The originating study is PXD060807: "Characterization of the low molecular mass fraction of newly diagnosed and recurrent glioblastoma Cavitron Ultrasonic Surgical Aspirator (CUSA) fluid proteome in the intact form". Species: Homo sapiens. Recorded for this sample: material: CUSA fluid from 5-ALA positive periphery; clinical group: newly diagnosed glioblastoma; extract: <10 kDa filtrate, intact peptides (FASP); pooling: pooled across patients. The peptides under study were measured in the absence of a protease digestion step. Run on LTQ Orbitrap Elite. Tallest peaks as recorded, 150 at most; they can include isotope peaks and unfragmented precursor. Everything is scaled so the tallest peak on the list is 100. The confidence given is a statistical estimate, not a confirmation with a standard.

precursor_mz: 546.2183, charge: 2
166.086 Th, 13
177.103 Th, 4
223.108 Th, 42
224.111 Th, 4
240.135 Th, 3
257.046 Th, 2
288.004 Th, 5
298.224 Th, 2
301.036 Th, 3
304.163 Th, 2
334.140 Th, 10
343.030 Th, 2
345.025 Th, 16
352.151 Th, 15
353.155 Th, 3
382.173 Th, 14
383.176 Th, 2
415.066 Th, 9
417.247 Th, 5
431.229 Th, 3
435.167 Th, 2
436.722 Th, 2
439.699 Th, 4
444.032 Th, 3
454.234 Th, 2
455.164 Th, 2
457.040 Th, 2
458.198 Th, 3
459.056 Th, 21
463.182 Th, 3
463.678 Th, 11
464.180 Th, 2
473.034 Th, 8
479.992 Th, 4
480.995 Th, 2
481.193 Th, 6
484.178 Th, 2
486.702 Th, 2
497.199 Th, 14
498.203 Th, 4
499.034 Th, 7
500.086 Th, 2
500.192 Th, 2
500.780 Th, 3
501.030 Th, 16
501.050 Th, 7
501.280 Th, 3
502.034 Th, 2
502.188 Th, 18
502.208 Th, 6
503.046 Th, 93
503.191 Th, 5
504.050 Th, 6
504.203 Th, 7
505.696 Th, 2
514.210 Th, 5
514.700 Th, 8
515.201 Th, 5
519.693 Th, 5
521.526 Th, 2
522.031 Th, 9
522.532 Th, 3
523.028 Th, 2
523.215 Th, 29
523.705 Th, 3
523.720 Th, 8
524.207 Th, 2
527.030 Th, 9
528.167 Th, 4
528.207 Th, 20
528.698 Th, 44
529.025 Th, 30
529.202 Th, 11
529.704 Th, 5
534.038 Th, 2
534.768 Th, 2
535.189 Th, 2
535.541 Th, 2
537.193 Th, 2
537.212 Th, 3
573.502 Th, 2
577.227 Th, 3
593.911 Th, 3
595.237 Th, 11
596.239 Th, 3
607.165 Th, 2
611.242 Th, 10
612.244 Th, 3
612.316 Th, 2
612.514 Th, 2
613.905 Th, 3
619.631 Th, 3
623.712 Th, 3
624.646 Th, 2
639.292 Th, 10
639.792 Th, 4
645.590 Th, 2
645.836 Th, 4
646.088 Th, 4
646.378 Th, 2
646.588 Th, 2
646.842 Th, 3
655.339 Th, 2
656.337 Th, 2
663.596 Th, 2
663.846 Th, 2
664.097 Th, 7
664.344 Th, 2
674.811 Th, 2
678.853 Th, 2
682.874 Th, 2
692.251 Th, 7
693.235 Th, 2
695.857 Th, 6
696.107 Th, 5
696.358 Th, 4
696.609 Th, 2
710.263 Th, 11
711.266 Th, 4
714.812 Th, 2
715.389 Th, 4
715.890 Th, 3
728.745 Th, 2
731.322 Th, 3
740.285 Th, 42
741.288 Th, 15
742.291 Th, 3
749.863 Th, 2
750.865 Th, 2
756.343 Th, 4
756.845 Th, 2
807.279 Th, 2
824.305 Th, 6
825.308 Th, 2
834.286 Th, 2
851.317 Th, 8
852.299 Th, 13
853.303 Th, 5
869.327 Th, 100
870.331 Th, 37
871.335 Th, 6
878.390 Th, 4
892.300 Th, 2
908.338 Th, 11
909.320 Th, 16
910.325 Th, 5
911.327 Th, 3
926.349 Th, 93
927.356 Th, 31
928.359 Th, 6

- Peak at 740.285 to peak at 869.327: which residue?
  That is a gap of 129.042, so it matches glutamate (E) (residue mass 129.043).

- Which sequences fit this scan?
  [-17.0265]-QGVNDNEEGF [firm]

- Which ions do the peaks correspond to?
  166.086 → y1
223.108 → y2
224.111 → y2 isotope
240.135 → a3
334.140 → y3-H2O
352.151 → y3
353.155 → y3 isotope
382.173 → b4
383.176 → b4 isotope
463.182 → y4-H2O
481.193 → y4
497.199 → b5
498.203 → b5 isotope
537.212 → precursor-H2O^2
577.227 → y5-H2O
595.237 → y5
596.239 → y5 isotope
611.242 → b6
612.244 → b6 isotope
692.251 → y6-H2O
693.235 → y6-NH3
710.263 → y6
711.266 → y6 isotope
740.285 → b7
741.288 → b7 isotope
742.291 → b7 2nd isotope
807.279 → y7-NH3
824.305 → y7
825.308 → y7 isotope
851.317 → b8-H2O
852.299 → b8-NH3
853.303 → b8-NH3 isotope
869.327 → b8
870.331 → b8 isotope
871.335 → b8 2nd isotope
908.338 → b9-H2O
909.320 → b9-NH3
910.325 → b9-NH3 isotope
911.327 → b9-NH3 2nd isotope
926.349 → b9
927.356 → b9 isotope
928.359 → b9 2nd isotope

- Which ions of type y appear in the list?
  y1, y2, y3, y4, y5, y6 and y7.

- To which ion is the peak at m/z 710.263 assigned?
  At m/z 710.263: y6, corresponding to the last 6 residues (DNEEGF), charge 1+.